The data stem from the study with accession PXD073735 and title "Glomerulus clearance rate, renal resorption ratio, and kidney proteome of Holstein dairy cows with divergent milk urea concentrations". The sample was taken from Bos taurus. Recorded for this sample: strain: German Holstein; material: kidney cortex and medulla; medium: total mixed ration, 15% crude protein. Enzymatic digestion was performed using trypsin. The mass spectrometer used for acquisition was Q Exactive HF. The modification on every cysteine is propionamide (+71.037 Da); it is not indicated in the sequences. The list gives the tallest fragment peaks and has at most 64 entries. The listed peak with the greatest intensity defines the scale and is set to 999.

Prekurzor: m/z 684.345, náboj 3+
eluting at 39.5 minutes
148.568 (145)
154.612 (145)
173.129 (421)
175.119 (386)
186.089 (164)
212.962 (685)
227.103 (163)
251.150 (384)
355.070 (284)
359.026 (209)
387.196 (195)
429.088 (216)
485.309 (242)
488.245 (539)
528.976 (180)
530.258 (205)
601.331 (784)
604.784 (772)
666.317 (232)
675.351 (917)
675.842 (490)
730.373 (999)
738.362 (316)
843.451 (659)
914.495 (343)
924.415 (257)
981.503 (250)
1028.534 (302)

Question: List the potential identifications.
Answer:
  TVQHQDSQVNALEITPDR 0.99

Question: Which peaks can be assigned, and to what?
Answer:
730.373,y6
601.331,y5
604.784,b11^2
843.451,y7
488.245,y4
173.129,a2
175.119,y1
914.495,y8
1028.534,y9
924.415,b8
387.196,y3
186.089,internal NA